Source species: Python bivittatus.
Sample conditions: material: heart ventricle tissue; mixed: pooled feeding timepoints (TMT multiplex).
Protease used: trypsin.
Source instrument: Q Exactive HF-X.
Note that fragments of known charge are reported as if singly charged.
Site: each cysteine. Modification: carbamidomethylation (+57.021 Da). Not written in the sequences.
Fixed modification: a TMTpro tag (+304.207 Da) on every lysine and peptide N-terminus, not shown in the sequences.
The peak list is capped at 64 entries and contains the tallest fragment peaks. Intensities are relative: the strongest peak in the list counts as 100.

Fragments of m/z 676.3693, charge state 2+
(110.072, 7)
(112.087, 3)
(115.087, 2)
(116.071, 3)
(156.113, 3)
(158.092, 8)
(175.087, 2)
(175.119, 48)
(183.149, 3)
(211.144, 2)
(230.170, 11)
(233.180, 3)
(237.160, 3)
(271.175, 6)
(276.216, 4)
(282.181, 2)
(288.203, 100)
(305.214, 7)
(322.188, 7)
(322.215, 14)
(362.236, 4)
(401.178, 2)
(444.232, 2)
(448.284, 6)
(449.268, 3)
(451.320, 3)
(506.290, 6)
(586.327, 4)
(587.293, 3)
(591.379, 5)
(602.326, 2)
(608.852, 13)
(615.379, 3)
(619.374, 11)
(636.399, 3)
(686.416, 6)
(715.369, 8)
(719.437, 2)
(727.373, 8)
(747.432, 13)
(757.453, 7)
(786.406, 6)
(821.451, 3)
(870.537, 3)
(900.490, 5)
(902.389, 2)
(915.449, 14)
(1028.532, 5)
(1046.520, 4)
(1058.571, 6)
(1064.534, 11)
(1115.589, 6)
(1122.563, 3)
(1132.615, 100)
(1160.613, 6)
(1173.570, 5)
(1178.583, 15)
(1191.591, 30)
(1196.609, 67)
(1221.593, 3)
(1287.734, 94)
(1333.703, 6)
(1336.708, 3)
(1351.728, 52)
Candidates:
#1 M(ox)NLAAIQDR, 0.90
Modified residues: oxidation on M1 | Theoretical neutral mass: 1350.7250 Da | Error: -0.7 ppm | Matched intensity: 19% | Cleavages seen: 4 of 8 | Protein: ADP-ribosylation factor-like protein 8B-A (LOC103050410, A0A9F2R516) | Organism: Python bivittatus
Marked peaks:
- 112.087: imm(R-NH3)
- 158.092: y1-NH3
- 175.119: y1
- 305.214: tag ion
- 401.178: y3-NH3
- 602.326: y5
- 615.379: b3-CH4SO
- 686.416: b4-CH4SO
- 757.453: b5-CH4SO
- 821.451: b5
- 870.537: b6-CH4SO
- 900.490: y8
- 1160.613: b8-NH3
- 1351.728: precursor